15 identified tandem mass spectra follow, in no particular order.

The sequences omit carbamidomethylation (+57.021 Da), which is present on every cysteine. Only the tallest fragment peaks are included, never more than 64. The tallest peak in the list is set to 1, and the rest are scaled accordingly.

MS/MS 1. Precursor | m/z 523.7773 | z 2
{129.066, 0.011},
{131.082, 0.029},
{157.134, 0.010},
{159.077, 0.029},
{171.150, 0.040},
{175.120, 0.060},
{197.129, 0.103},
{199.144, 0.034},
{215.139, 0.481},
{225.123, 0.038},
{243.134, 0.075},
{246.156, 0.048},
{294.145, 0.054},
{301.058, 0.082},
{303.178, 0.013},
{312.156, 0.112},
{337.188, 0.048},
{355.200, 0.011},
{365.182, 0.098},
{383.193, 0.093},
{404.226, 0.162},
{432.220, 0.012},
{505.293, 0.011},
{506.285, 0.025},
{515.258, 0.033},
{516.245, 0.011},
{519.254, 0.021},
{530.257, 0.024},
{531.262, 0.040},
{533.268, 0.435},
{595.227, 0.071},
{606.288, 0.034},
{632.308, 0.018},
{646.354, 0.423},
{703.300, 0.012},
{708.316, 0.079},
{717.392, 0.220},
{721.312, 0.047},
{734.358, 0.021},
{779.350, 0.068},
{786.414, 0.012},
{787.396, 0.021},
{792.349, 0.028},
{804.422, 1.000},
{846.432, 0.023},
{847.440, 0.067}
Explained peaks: y7 (804.42), a2 (215.14), y4 (533.27), y5 (646.35), y6 (717.39), y3 (404.23), b3-H2O (312.16), b4-H2O (383.19), b2 (243.13), y1 (175.12), b2-H2O (225.12), y4-H2O (515.26), int SA-CO (131.08), int SA (159.08), y7-NH3 (787.40), y2 (303.18), y7-H2O (786.41), y4-NH3 (516.25)
Candidate sequences:
1) EISAIETQR (almost certain)
Formula: C43H75N13O17
Matched intensity: 74%
Residues whose order the peaks leave open: E1-I2

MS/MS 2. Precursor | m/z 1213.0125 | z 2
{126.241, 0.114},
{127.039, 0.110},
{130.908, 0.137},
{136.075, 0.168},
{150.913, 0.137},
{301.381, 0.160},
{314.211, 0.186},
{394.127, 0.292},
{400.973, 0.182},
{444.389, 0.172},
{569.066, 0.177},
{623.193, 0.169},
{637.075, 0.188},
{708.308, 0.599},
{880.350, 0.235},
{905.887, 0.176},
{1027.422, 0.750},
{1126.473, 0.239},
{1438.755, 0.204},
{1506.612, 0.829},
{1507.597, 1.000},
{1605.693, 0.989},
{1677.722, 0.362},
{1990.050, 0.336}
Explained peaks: y14 (1605.69), y13 (1506.61), y9 (1027.42), y6 (708.31), b3 (394.13), y10 (1126.47), y8 (880.35), imm. Y (136.08)
Candidate sequences:
1) YDDVQQAVCGYVFGDSTCGQR (highly likely)
Formula: C101H149N29O37S2
Matched intensity: 52%
Residues whose order the peaks leave open: Y1-D3, V4-A7, C9-Y11, G14-D15, S16-R21

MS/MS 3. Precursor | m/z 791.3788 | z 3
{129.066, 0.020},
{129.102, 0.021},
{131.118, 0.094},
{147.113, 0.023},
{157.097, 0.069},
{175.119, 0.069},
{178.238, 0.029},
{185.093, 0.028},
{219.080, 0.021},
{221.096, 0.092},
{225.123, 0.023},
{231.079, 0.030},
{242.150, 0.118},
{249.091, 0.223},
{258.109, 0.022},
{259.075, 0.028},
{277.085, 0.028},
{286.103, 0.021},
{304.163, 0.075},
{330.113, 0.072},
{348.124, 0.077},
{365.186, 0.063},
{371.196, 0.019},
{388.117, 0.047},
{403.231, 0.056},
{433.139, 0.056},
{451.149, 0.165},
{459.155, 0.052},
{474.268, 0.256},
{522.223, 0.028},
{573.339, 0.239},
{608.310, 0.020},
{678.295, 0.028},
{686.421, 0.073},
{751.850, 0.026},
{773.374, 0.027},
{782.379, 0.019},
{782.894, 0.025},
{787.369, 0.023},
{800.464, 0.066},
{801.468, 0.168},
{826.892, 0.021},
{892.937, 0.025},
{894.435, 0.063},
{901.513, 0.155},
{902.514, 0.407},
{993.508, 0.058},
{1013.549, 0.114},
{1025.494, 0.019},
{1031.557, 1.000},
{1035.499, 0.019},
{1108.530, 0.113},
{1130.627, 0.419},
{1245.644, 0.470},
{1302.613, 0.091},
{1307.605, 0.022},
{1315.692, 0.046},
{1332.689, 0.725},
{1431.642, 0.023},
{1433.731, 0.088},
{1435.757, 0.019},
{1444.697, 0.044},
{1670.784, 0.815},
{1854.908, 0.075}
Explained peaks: y17 (1670.78), b2 (242.15), y11 (1108.53), y13 (1302.61), int EM[Oxidation]A (348.12), y19 (1854.91), int EM[Oxidation]A-H2O (330.11), y3 (365.19), y9 (894.44), y10 (993.51), y15^2+ (751.85), y1 (147.11), b2-NH3 (225.12), y16^2+ (787.37), int AEG (258.11), y1-H2O (129.10), y17-H2O^2+ (826.89), y6 (608.31), b7-NH3 (782.38), b3 (371.20)
Candidate sequences:
1) LQEM[Oxidation]ALPAAEGHDVTNASGVSMK (almost certain)
Formula: C98H162N28O36S2
Matched intensity: 24%
Residues whose order the peaks leave open: L1-Q2, A5-L6, A9-E10, G11-H12, T15-A17, S18-V20, S21-M22

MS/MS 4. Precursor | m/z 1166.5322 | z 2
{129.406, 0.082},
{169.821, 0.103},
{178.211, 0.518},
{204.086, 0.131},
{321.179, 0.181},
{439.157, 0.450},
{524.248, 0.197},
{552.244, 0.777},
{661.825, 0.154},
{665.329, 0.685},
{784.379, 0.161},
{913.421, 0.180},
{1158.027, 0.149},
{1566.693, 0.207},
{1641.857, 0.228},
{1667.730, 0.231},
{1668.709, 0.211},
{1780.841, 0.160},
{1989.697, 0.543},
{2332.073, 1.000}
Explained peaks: parent (2332.07), b5 (552.24), b6 (665.33), b4 (439.16), y15 (1667.73), y14 (1566.69), a5 (524.25), y3 (321.18), y8 (913.42), y7 (784.38), y16 (1780.84), parent-NH3^2+ (1158.03)
Candidate sequences:
1) HGDEIITSTTSNYESQTFSSK (highly likely)
Formula: C98H150N26O40
Matched intensity: 69%
Residues whose order the peaks leave open: H1-E4, S8-Y13, S15-F18, S19-K21

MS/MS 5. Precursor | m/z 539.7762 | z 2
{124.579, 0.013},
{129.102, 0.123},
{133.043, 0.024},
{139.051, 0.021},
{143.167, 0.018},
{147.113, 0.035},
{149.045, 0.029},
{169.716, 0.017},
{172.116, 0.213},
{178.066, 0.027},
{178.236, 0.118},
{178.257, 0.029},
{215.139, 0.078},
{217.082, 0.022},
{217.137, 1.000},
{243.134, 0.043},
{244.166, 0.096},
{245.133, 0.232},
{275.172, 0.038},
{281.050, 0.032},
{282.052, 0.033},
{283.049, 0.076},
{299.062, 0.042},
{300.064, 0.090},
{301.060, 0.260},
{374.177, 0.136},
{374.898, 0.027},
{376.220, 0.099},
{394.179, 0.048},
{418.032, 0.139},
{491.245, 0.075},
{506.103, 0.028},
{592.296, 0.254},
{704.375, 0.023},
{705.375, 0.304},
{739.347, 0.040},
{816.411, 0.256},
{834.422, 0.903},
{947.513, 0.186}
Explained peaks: a2 (217.14), y7 (834.42), y6 (705.38), y7-H2O (816.41), y5 (592.30), b2 (245.13), y8 (947.51), b3 (374.18), y1-H2O (129.10), y3 (376.22), int IT (215.14), y4 (491.25), int IE (243.13), y2 (275.17), y1 (147.11), int TD (217.08)
Candidate sequences:
1) MIEITDTQK (almost certain)
Formula: C45H79N11O17S
Matched intensity: 72%
Residues whose order the peaks leave open: none

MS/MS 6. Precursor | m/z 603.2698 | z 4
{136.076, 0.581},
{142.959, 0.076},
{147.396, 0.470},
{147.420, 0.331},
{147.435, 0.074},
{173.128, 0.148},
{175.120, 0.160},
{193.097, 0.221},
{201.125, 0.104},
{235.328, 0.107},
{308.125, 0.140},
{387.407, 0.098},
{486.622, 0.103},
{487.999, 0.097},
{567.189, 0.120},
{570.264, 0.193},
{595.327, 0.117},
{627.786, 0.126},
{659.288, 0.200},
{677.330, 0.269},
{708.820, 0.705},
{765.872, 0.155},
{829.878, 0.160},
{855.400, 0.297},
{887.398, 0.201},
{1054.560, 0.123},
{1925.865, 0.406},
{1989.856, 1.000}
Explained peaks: y16 (1989.86), y11^2+ (708.82), imm. Y (136.08), y16-CH4SO (1925.87), y14-CH4SO^2+ (855.40), y14^2+ (887.40), y10^2+ (659.29), y4 (570.26), y1 (175.12), y13^2+ (829.88), a2 (173.13), int SGY (308.13), b2 (201.13)
Candidate sequences:
1) LSGYSEDEIVNQSM[Oxidation]RDHEER (highly likely)
Formula: C97H152N30O40S
Matched intensity: 63%
Residues whose order the peaks leave open: L1-S2, G3-Y4, S5-E6, E8-I9, N11-D16, H17-E19

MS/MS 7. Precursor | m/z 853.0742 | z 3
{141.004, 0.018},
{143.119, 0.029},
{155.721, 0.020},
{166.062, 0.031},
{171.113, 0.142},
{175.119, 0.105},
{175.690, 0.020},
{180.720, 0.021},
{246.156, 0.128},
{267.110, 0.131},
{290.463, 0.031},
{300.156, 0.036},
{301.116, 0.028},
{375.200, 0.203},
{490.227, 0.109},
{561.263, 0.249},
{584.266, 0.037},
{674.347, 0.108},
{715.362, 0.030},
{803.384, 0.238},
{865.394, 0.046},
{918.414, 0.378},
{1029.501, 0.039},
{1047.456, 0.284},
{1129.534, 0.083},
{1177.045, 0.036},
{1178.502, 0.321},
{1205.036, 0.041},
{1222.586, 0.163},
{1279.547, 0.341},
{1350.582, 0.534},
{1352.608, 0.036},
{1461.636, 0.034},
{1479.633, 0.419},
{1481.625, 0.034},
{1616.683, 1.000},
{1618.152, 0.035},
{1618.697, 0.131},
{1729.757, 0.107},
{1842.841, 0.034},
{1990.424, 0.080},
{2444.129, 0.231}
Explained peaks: y14 (1616.68), y12 (1350.58), y13 (1479.63), y8 (918.41), y11 (1279.55), y10 (1178.50), y9 (1047.46), y5 (561.26), y7 (803.38), y22 (2444.13), y3 (375.20), b2 (171.11), int HE (267.11), y2 (246.16), y4 (490.23), y6 (674.35), y15 (1729.76), y1 (175.12), y20^2+ (1129.53), y15^2+ (865.39), b6-H2O (584.27), b3 (300.16), y16 (1842.84), y13-H2O (1461.64), b7 (715.36), a2 (143.12), int GEN (301.12)
Candidate sequences:
1) IGENSTLLIHEATMEDELADEAR (almost certain)
Formula: C106H173N29O42S
Matched intensity: 88%
Residues whose order the peaks leave open: N4-L7

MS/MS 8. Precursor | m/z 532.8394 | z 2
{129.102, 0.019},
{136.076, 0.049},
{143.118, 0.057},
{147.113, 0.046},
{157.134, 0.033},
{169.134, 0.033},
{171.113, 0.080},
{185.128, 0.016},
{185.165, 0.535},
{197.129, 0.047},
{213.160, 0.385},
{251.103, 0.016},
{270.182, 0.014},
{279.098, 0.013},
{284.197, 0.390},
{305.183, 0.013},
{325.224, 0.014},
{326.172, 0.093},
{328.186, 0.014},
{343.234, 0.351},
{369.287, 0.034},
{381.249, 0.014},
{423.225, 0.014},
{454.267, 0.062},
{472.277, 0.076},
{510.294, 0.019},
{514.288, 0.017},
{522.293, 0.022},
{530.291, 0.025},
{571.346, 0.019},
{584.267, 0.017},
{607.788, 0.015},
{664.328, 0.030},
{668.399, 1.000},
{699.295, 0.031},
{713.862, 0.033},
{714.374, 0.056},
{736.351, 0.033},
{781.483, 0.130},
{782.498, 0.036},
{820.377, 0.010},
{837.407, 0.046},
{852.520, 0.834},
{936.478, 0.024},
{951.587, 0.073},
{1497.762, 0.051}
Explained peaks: y6 (668.40), y8 (852.52), a2 (185.17), b3 (284.20), b2 (213.16), y3 (343.23), y7 (781.48), int PVE (326.17), int VA (171.11), y4 (472.28), y9 (951.59), y4-H2O (454.27), int VA-CO (143.12), int PV (197.13), y1 (147.11), int AL-CO (157.13), int PV-CO (169.13), int PVEPV (522.29), y5 (571.35), y1-H2O (129.10), int AL (185.13), y3-H2O (325.22), int PVEP (423.23), int VALP (381.25)
Candidate sequences:
1) LVALPVEPVK (almost certain)
Formula: C51H89N11O13
Matched intensity: 88%
Residues whose order the peaks leave open: P8-V9

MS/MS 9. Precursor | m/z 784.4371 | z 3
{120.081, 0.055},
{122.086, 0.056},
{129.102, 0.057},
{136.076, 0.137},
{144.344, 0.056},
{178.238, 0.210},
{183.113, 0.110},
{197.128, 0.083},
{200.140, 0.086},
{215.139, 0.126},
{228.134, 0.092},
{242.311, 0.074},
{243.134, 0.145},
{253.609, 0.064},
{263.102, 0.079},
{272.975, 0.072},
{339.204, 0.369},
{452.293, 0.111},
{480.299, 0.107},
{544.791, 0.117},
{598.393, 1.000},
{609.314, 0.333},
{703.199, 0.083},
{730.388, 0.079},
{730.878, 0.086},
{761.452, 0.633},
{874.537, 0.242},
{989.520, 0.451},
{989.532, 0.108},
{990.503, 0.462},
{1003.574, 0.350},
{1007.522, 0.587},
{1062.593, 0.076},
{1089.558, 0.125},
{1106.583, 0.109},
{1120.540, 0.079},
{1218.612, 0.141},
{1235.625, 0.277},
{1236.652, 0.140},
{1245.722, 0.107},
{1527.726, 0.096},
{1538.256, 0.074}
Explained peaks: y5 (598.39), y6 (761.45), b9 (1007.52), b9-NH3 (990.50), b9-H2O (989.52), int PLQ (339.20), y8 (1003.57), b11-H2O^2+ (609.31), b11 (1235.63), y7 (874.54), int EL (243.13), b11-NH3 (1218.61), imm. Y (136.08), int EL-CO (215.14), b10-NH3 (1089.56), b10-H2O^2+ (544.79), b10 (1106.58), b4-NH3 (480.30), y10 (1245.72), b2 (228.13), a2 (200.14), b13-NH3^2+ (730.88), b13-H2O^2+ (730.39), y18^2+ (1062.59), y1-H2O (129.10)
Candidate sequences:
1) QVIRPPNSDVELELYPLQLK (highly likely)
Formula: C107H175N27O32
Matched intensity: 80%
Residues whose order the peaks leave open: Q1-V2, I3-D9, P16-K20

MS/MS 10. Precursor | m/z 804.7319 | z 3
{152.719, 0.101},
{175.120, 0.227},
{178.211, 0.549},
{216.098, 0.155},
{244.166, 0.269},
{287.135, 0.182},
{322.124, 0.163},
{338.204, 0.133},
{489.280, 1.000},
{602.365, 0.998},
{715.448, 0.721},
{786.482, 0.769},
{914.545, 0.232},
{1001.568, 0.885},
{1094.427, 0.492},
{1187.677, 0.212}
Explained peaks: y5 (489.28), y6 (602.37), y10 (1001.57), y8 (786.48), y7 (715.45), b10-H2O (1094.43), y9 (914.55), y1 (175.12), y12 (1187.68), int SQA (287.14), int SQ (216.10)
Candidate sequences:
1) EGPDVHTDCTISVSQALLGGTVR (highly likely)
Formula: C100H166N30O37S
Matched intensity: 83%
Residues whose order the peaks leave open: E1-I11, S12-V13, G19-V22

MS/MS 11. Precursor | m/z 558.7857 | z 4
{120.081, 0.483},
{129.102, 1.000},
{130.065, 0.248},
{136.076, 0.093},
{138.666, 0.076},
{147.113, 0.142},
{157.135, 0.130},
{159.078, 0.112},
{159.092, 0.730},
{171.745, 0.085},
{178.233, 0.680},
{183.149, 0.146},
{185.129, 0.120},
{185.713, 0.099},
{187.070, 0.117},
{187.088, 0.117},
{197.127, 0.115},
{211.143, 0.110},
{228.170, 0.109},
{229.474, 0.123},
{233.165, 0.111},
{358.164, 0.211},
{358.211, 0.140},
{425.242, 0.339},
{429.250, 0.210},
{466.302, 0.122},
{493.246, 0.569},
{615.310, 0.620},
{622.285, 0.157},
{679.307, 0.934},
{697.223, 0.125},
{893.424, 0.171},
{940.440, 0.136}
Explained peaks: y1-H2O (129.10), y6 (679.31), imm. W (159.09), y6-CH4SO (615.31), y4 (493.25), y5 (622.29), y1 (147.11), b2-NH3 (211.14), b2 (228.17)
Candidate sequences:
1) VKPLVDSTWALEDVGEAM[Oxidation]QK (highly likely)
Formula: C98H158N24O33S
Matched intensity: 50%
Residues whose order the peaks leave open: V1-K2, P3-V14, A17-Q19

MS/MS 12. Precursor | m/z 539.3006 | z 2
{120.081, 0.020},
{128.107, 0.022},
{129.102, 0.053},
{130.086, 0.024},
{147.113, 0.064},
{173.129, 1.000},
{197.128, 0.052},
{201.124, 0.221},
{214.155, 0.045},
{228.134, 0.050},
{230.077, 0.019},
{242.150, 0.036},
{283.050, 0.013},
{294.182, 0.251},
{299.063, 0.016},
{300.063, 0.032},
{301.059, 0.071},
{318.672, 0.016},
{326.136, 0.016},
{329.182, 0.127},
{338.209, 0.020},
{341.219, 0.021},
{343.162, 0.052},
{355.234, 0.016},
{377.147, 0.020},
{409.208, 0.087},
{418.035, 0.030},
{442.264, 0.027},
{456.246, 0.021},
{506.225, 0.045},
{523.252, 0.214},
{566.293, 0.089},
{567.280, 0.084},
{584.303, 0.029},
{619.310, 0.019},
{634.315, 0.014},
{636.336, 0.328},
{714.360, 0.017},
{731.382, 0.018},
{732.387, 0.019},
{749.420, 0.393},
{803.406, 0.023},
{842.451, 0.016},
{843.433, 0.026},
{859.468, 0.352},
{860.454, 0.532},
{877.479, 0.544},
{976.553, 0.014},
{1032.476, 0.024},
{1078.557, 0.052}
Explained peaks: a2 (173.13), y7 (877.48), y7-NH3 (860.45), y6 (749.42), y7-H2O (859.47), y5 (636.34), y2 (294.18), b2 (201.12), y4 (523.25), b3 (329.18), y3 (409.21), y1 (147.11), y1-H2O (129.10), int LND (343.16), int VQ (228.13), y4-NH3 (506.23), int QL-CO (214.16), int QL (242.15), b4 (442.26), y1-NH3 (130.09), int LLND (456.25), int VQL (341.22), int NDF (377.15), imm. F (120.08), y5-NH3 (619.31), y6-NH3 (732.39), int ND (230.08), int QLL (355.23), y5^2+ (318.67), y8 (976.55)
Candidate sequences:
1) TVQLLNDFK (almost certain)
Formula: C49H80N12O15
Matched intensity: 87%
Residues whose order the peaks leave open: none

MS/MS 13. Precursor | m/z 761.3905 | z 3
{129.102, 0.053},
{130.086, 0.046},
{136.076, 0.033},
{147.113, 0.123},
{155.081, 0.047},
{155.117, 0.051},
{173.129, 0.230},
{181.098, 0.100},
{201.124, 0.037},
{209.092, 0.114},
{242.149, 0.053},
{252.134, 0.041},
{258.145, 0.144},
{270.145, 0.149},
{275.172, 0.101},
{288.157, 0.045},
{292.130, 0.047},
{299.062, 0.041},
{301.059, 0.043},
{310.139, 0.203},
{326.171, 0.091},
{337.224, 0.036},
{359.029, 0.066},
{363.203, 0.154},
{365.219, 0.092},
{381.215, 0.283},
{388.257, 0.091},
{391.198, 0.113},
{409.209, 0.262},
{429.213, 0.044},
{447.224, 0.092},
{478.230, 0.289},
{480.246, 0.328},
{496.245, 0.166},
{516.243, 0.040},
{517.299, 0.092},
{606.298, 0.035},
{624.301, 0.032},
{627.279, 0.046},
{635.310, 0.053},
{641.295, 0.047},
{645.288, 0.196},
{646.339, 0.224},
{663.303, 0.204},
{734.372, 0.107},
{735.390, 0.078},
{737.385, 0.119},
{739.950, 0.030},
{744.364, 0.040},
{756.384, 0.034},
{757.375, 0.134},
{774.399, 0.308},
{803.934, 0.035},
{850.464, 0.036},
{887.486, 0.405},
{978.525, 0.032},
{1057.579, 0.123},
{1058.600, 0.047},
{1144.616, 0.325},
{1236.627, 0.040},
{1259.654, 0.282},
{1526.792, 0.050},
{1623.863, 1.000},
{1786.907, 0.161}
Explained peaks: y15 (1623.86), y7 (887.49), int PGPLD (480.25), y10 (1144.62), y6 (774.40), b5-H2O (478.23), a4 (381.22), y11 (1259.65), b4 (409.21), int TV-CO (173.13), y5 (646.34), b3 (310.14), b5 (496.25), y16 (1786.91), int TVS-H2O (270.15), y2-NH3 (258.15), y6-NH3 (757.38), y1 (147.11), y9 (1057.58), b2 (209.09), b4-H2O (391.20), y2 (275.17), a2 (181.10), y4 (517.30), int PGPL (365.22), int VSYP (447.22), int PLD (326.17), y3 (388.26), y13^2+ (735.39), y1-H2O (129.10), int LQ (242.15), y14 (1526.79), b3-H2O (292.13), b6-H2O (641.30), int PG (155.08), y1-NH3 (130.09), int TVS (288.16), int PGP (252.13), int TV (201.12), y15-NH3^2+ (803.93), y6-H2O (756.38), imm. Y (136.08)
Candidate sequences:
1) [Gln->pyro-Glu]-QPTVSYPGPLDSGLLQEELQK (almost certain)
Formula: C102H160N24O35
Matched intensity: 82%
Residues whose order the peaks leave open: Q1-P2, P9-L10, G13-L14

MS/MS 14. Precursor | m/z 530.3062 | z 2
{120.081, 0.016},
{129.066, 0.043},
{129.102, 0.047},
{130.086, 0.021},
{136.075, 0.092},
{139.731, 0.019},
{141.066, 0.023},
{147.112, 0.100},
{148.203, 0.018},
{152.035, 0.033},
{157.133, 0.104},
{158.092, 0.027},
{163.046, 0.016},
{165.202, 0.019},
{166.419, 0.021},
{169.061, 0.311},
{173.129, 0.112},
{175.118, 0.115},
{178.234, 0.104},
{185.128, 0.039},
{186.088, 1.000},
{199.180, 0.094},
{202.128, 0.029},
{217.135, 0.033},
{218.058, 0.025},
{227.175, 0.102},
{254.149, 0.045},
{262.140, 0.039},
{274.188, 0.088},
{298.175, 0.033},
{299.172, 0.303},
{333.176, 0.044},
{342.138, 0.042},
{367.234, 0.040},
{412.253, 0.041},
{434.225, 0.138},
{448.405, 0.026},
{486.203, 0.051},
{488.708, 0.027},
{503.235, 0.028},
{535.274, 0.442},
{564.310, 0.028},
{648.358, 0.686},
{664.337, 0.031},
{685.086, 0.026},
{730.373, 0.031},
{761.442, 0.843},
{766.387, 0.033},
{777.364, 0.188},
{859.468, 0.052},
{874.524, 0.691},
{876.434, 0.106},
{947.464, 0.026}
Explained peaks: b2 (186.09), y7 (761.44), y8 (874.52), y6 (648.36), y5 (535.27), b2-NH3 (169.06), b3 (299.17), y4 (434.23), int II (227.18), y1 (147.11), int II-CO (199.18), y1-H2O (129.10), y3 (333.18), b4 (412.25), y2 (262.14), a2 (158.09), y1-NH3 (130.09)
Candidate sequences:
1) GQIIITTADK (almost certain)
Formula: C46H82N12O16
Matched intensity: 74%
Residues whose order the peaks leave open: G1-Q2

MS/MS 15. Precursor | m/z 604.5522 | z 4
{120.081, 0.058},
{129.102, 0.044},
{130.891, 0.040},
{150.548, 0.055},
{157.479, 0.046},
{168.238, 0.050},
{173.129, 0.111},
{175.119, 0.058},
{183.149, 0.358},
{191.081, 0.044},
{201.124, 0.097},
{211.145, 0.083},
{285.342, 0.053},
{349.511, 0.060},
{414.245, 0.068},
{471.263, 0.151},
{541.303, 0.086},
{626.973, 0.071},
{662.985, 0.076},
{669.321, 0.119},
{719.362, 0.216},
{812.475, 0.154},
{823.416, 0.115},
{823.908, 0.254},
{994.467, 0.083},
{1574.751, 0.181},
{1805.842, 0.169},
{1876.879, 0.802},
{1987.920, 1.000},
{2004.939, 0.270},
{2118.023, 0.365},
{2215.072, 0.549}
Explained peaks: y17-NH3 (1987.92), y16 (1876.88), y19 (2215.07), y18 (2118.02), int PL-CO (183.15), y17 (2004.94), y12^2+ (719.36), y15 (1805.84), y7 (812.48), y8^2+ (471.26), y14^2+ (823.42), a2 (173.13), b2 (201.12), y17-NH3^2+ (994.47), int PL (211.15), y4 (414.25), y1 (175.12), imm. F (120.08)
Candidate sequences:
1) LSPLQACAHSFFDELREPAAR (almost certain)
Formula: C106H163N31O32S
Matched intensity: 80%
Residues whose order the peaks leave open: L1-S2, A8-H9, S10-D13, L15-E17, P18-A20

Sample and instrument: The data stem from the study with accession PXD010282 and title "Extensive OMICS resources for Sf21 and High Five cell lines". The study covers Spodoptera frugiperda and Trichoplusia ni. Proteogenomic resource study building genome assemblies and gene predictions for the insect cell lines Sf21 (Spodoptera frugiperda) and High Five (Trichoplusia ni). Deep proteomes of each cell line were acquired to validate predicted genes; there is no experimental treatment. The proteins had been digested by trypsin. These are deconvoluted peaks, so an ion of higher charge, the precursor included, can appear at its 1+ m/z.